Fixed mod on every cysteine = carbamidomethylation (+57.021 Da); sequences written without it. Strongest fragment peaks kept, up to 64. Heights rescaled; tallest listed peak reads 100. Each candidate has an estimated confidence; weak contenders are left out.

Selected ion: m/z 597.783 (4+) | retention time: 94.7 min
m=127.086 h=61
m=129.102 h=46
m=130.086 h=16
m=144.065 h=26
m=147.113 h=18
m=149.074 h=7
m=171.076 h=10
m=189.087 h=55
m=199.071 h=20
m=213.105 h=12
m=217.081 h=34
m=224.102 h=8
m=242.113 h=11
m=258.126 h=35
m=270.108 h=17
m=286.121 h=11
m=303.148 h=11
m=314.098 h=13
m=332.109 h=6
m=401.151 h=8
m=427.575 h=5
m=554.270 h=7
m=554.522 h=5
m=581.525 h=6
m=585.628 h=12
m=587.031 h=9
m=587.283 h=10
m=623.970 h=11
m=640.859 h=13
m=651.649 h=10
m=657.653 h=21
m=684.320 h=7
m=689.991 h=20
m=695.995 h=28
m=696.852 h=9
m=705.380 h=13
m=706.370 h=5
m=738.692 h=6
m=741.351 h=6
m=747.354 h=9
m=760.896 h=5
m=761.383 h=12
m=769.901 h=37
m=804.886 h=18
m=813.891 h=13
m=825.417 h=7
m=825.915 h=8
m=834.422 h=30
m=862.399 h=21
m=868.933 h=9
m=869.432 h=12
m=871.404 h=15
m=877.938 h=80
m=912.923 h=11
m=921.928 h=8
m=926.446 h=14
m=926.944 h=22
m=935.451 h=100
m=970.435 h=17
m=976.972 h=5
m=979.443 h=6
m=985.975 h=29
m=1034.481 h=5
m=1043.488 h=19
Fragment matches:
* 129.102 = y1-H2O
* 130.086 = y1-NH3
* 147.113 = y1
* 258.126 = b2-H2O
* 427.575 = y10 3+
* 640.859 = y10 2+
* 705.380 = y11 2+
* 760.896 = y12-H2O 2+
* 761.383 = y12-NH3 2+
* 769.901 = y12 2+
* 825.417 = y13-H2O 2+
* 825.915 = y13-NH3 2+
* 834.422 = y13 2+
Top candidate: M(ox)KDTDNEEEIREAFRVFDK
Conf.: fairly high, 90%
Mods: oxidation on M1; Chemical formula: C101H158N28O37S; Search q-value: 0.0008; Measured neutral mass: 2387.103 Da

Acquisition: Proteins were cut into peptides with trypsin. Instrument: Orbitrap Exploris 480 (fragmentation by HCD).